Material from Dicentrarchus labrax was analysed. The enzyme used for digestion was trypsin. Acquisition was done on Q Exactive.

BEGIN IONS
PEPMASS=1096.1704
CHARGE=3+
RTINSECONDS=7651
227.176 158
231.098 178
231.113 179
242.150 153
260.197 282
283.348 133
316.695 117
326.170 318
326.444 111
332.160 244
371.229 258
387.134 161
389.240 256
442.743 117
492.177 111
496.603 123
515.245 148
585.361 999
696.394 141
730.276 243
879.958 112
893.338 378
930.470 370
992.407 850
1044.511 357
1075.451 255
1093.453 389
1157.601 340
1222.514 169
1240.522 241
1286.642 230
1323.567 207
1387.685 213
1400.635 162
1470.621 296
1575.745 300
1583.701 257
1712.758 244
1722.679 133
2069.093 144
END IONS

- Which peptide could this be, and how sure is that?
  HGFESGDYVTFTEIQGMTELNGC(cam)QPVEIK (high, 99%)

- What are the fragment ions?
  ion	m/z
y5	585.361
b9	992.407
b10	1093.453
b8	893.338
y8	930.470
y9	1044.511
y10	1157.601
internal PVE	326.170
y14	1575.745
b13	1470.621
y2	260.197
y3-H2O	371.229
b14	1583.701
y3	389.240
b10-H2O	1075.451
b7	730.276
b11	1240.522
y11	1286.642
y12	1387.685
b12-H2O	1323.567
internal TE	231.098
b11-H2O	1222.514
internal IQ	242.150
y6-NH3	696.394

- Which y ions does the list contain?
  y2, y3, y5, y8, y9, y10, y11, y12 and y14.

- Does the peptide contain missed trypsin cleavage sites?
  No, none.

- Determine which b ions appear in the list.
  b7, b8, b9, b10, b11, b13 and b14.